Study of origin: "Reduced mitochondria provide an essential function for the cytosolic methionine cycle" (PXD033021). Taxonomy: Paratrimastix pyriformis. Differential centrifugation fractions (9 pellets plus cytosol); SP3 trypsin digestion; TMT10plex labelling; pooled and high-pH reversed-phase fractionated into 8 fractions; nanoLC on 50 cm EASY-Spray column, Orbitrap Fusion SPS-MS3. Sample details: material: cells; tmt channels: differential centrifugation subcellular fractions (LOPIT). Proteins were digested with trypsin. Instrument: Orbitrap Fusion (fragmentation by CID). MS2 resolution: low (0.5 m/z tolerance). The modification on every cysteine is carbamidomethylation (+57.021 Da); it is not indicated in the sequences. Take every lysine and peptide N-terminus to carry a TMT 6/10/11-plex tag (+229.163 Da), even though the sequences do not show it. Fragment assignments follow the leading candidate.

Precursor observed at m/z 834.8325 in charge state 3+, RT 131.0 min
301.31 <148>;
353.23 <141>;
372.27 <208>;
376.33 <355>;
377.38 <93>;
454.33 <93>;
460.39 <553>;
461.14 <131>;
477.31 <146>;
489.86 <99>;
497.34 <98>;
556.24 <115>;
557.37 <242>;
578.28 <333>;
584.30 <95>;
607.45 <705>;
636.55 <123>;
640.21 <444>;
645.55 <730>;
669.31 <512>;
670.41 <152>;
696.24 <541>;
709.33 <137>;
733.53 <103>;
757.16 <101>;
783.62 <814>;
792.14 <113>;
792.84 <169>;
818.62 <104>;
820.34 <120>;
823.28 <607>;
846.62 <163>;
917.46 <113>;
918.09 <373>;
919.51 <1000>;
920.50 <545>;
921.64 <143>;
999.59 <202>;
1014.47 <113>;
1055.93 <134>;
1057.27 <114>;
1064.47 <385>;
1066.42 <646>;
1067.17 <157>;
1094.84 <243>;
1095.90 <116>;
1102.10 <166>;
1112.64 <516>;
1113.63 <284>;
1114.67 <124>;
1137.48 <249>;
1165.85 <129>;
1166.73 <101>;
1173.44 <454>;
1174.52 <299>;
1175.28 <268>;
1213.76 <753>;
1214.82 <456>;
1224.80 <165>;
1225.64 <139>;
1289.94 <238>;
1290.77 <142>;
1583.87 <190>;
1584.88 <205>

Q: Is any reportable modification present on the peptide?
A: No, none to report.

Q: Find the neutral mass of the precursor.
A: 2501.476 Da. Working: subtract the proton mass 1.00728 from the m/z, then multiply by 3.

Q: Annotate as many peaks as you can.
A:
376.33 → y1 +K
733.53 → y2 +K
846.62 → y3 +L
1094.84 → y5 +TF
1165.85 → y6 +A
640.21 → y7^2+ +L
818.62 → y10^2+ +ELD
917.46 → y12^2+ +PT
1066.42 → y15^2+ +PAE
1102.10 → y16^2+ +A
301.31 → b1 +A
372.27 → b2 +A
1224.80 → b10
1064.47 → b16^2+
1057.27 → y15-H2O^2+
489.86 → b8-H2O^2+
696.24 → b12-H2O^2+
497.34 → y4^2+ or y9-H2O^3+
669.31 → b11^2+ or b5
377.38 → y1 M+1
1095.90 → y5 M+1
1166.73 → y6 M+1
1225.64 → b10 M+1

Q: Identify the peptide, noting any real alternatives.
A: {"AAPAEPTELDLATFLKK": "99%"}

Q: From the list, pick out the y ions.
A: y1, y2, y3, y5, y6, y7, y10, y12, y15 and y16.

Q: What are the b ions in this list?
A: b1, b2, b10 and b16.

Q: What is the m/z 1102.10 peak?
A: Identity of m/z 1102.10: y16^2+ - the last 16 residues (APAEPTELDLATFLKK), charge 2+.

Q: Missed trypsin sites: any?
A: 1 found, after K16.